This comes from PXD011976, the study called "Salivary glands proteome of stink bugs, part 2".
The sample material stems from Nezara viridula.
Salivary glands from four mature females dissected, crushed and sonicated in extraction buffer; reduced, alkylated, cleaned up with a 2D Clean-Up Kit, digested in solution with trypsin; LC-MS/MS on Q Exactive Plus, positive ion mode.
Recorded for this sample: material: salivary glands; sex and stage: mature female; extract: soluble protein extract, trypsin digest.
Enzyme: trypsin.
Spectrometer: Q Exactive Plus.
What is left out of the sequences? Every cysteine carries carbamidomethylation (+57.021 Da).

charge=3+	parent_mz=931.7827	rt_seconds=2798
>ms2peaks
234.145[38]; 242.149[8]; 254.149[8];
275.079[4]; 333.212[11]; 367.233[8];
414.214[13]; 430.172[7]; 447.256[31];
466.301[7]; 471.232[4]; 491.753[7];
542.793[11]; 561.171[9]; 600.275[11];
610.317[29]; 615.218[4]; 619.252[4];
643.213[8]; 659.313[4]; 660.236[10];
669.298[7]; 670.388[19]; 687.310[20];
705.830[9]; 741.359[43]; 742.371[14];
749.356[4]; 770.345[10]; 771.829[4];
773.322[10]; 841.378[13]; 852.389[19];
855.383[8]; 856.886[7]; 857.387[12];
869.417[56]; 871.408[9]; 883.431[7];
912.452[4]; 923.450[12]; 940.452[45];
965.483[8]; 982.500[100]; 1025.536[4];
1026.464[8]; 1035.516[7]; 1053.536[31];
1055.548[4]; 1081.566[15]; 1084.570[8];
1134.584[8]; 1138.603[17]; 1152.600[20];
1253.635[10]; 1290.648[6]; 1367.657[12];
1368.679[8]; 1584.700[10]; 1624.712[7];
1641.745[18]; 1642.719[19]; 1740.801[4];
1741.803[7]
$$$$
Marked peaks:
234.145,y(2)
333.212,y(3)
447.256,y(4)
610.317,y(5)
741.359,y(6)
869.417,y(7)
982.500,y(8)
491.753,y(8)^2
1081.566,y(9)
1138.603,y(10)
1367.657,y(12)
1584.700,y(14)
1641.745,y(15)
1740.801,y(16)
414.214,b(4)
471.232,b(5)
600.275,b(6)
687.310,b(7)
841.378,b(9)
940.452,b(10)
1053.536,b(11)
1152.600,b(12)
852.389,y(7)-NH3
965.483,y(8)-NH3
1624.712,y(15)-NH3
669.298,b(7)-H2O
1035.516,b(11)-H2O
1134.584,b(12)-H2O
659.313,a(7)
912.452,a(10)
1025.536,a(11)
242.149,IQ internal
254.149,PGV internal
275.079,GGC internal
367.233,PGVI internal
430.172,WGGE internal
466.301,PGVIV internal
1741.803,y(16) iso1
Candidates:
1. VAWGGESPGVIVGGCDNGVIQMYNVSK 99%
Mods: only the fixed ones
Molecular formula: C121H189N33O39S2
Calculated mass: 2792.3262 Da
Backbone bonds with an ion: 19 of 26
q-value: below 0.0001
Source protein: Protein transport protein Sec31A (NEZAVI_LOCUS9602, A0A9P0HEH4)
Neutral mass: 2792.326 Da
Order taken from the database: V1-G4, P8-G9, G14-C15, D16-N17, S26-K27